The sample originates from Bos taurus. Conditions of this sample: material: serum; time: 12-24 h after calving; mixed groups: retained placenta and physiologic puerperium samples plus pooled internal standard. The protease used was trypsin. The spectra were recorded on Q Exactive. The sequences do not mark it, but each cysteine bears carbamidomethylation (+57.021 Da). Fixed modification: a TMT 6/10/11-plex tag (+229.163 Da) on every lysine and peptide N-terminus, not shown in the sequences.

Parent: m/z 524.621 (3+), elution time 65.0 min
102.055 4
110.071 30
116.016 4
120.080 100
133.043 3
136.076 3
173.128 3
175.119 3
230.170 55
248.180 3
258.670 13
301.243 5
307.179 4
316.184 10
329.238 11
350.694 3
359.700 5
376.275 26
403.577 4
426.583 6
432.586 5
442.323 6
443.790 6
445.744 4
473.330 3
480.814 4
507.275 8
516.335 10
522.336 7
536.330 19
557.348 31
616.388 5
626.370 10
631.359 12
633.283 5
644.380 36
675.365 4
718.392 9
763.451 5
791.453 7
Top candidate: VLDSFSNGM(+15.99)K [98%]
Modifications: oxidation on M9
Elemental formula: C63[13C]8H116N14[15N]2O21S
Calculated mass: 1570.8431 Da
Bond coverage: 6 of 9
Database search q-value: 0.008
Protein: Hemoglobin subunit beta (HBB, P02070)
Species: Bos taurus
Observed mass: 1570.841 Da
Assignments:
376.275,y1
329.238,b1
442.323,b2
557.348,b3
644.380,b4
791.453,b5
516.335,y3-CH4SO
626.370,b4-H2O
301.243,a1
616.388,a4
763.451,a5
120.080,imm(F)
230.170,intact tag